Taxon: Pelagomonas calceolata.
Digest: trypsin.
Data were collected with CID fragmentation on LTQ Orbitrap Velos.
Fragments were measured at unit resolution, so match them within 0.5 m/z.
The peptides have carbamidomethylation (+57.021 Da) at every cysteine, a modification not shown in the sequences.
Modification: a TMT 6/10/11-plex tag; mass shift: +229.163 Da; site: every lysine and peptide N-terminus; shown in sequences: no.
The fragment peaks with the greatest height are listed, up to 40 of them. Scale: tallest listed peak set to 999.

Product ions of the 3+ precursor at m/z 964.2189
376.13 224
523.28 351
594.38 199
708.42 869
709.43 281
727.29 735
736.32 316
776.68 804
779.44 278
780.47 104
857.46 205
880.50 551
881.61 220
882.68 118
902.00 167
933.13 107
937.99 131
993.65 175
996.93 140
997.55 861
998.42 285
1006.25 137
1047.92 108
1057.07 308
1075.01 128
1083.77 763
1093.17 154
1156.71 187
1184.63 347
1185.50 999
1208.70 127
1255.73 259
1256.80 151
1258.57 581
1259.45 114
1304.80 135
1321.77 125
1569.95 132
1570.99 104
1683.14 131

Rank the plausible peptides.
AVGSAQNVSLVNTVLNTITANAFK
Chance of being right: 0.99

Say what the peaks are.
m/z 376.13: y1
m/z 523.28: y2
m/z 594.38: y3
m/z 708.42: y4
m/z 709.43: y4 13C
m/z 736.32: b13++
m/z 776.68: b14-H2O++
m/z 779.44: y5
m/z 780.47: y5 13C
m/z 857.46: b7
m/z 880.50: y6
m/z 881.61: y6 13C
m/z 993.65: y7
m/z 1006.25: b18++
m/z 1057.07: b19++
m/z 1075.01: y18++
m/z 1156.71: b10
m/z 1184.63: b22++
m/z 1208.70: y9
m/z 1255.73: b11
m/z 1256.80: b11 13C
m/z 1258.57: b23++
m/z 1304.80: y10-NH3
m/z 1321.77: y10
m/z 1569.95: b14
m/z 1570.99: b14 13C

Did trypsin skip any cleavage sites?
The peptide contains none.